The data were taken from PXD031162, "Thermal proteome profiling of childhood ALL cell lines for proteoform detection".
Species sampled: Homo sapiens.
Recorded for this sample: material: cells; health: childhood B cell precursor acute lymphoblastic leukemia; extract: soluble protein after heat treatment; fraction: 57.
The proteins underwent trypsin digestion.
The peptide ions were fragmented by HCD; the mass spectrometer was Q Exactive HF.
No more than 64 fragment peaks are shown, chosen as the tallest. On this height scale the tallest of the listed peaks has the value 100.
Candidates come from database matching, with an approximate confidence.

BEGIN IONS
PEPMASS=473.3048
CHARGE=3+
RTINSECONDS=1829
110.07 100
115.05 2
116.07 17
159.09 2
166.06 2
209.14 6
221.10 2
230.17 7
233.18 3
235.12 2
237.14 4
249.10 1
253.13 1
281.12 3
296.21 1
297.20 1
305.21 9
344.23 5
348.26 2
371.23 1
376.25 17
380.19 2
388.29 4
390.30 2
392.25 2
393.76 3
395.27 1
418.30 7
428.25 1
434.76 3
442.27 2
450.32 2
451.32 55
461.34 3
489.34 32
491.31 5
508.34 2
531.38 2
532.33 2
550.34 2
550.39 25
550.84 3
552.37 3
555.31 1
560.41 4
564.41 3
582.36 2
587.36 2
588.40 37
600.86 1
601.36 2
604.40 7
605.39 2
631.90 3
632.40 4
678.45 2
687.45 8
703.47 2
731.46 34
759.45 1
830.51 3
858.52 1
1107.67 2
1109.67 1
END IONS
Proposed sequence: [+304.2071]-IAVE[+14.0157]HVK[+304.2071]
Probability: 40%
Competing matches: [+304.2071]-IAVE[+14.0157]VHK[+304.2071] (30%)
Fragment assignments, taking the likeliest candidate:
451.32 → y1
550.39 → y2
687.45 → y3
344.23 → y3^2+
830.51 → y4
418.30 → b1
489.34 → b2
588.40 → b3
731.46 → b4
434.76 → b5^2+
390.30 → a1
461.34 → a2
560.41 → a3
703.47 → a4
209.14 → int HV-28
237.14 → int HV
253.13 → int E[+14.0157]H-28
281.12 → int E[+14.0157]H
380.19 → int VE[+14.0157]H
110.07 → H immonium
305.21 → whole tag